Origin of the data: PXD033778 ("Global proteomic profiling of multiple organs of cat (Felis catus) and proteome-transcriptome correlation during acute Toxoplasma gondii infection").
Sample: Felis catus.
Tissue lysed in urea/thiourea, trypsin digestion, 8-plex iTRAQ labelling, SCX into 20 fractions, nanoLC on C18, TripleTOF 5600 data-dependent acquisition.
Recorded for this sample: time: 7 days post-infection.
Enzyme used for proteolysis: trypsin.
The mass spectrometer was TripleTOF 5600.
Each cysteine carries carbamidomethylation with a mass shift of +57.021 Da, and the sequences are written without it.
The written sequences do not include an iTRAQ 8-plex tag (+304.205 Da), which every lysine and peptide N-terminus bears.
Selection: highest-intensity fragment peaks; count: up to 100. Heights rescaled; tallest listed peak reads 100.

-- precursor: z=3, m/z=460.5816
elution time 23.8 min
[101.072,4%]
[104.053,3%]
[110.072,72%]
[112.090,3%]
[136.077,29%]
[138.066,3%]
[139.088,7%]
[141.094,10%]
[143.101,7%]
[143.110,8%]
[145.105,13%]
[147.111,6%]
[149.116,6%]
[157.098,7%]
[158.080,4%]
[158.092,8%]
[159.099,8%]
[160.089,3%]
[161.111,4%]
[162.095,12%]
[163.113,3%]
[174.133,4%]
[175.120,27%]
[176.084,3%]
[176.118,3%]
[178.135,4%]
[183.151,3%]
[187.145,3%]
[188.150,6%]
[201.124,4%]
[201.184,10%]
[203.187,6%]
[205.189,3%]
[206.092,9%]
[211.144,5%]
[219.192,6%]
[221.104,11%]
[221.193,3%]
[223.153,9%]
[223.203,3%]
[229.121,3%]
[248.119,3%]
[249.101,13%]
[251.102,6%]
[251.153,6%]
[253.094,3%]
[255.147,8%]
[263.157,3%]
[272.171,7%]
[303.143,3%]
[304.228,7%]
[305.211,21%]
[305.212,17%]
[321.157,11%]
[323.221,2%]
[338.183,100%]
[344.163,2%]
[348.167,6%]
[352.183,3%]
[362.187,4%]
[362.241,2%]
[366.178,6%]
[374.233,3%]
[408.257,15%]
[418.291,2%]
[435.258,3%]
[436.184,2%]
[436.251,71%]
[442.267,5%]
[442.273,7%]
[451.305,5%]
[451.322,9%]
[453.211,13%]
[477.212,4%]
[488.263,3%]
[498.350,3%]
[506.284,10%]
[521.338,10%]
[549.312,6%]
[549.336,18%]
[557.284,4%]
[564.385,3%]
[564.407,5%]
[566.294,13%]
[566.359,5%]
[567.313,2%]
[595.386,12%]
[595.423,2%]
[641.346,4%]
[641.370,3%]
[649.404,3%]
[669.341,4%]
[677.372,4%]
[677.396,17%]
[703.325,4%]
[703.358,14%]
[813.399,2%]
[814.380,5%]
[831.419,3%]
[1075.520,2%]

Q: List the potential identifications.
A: MLQHIDYR [confident]

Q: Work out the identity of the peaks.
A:
101.072,imm. Q
104.053,imm. M
110.072,imm. H
136.077,imm. Y
158.092,y1-NH3
175.120,y1
251.153,int(HI)
305.212,tag ion
321.157,y2-NH3
338.183,y2
352.183,y5^2+
366.178,int(HID)
408.257,a1
436.184,y3-NH3
436.251,b1
453.211,y3
521.338,a2
549.336,b2
566.294,y4
649.404,a3
677.396,b3
703.358,y5
813.399,y6-H2O
814.380,y6-NH3
831.419,y6